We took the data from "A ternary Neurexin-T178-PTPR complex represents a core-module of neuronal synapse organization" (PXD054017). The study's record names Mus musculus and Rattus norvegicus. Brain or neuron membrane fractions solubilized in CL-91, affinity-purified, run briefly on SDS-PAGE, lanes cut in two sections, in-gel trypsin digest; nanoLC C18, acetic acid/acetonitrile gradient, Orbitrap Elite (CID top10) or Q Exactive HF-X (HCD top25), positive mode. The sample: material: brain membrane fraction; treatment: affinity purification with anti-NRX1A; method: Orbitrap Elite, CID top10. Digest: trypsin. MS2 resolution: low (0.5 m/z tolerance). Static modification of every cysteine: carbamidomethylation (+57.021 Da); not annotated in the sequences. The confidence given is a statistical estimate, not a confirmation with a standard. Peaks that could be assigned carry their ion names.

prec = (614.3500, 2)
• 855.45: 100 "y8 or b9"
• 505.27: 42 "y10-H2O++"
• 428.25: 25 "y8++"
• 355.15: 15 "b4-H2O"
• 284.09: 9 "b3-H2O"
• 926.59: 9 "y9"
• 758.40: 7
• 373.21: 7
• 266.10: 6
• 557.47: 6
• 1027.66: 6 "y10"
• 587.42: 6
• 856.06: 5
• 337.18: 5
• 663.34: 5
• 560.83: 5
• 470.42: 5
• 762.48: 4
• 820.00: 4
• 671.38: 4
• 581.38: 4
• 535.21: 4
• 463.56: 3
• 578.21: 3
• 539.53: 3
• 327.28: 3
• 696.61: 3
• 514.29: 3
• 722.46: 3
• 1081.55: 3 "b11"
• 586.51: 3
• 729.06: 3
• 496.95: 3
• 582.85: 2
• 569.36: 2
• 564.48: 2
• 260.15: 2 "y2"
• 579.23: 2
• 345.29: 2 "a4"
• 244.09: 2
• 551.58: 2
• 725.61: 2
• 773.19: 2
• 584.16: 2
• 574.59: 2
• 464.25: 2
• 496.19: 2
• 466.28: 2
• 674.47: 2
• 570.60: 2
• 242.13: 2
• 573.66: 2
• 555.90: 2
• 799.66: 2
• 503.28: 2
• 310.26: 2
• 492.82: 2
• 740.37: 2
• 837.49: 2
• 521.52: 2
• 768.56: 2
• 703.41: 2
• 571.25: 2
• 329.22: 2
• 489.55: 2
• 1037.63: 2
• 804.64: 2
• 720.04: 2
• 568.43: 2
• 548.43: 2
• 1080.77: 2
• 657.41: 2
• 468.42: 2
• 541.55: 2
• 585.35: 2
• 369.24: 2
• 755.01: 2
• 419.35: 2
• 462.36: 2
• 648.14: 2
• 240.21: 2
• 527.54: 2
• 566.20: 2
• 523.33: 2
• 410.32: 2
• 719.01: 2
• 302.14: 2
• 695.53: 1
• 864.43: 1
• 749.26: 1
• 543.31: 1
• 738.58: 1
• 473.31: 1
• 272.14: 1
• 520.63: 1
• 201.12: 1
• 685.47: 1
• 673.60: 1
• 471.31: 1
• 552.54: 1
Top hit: LSTAPSNSPILK, 0.99
PTMs: none; From protein: Angiomotin-like protein 1 (Amotl1, Q9D4H4); Protein positions: 911-922; Species: Mus musculus; Observed mass: 1226.685 Da; Order taken from the database: L1-S2, P5-I10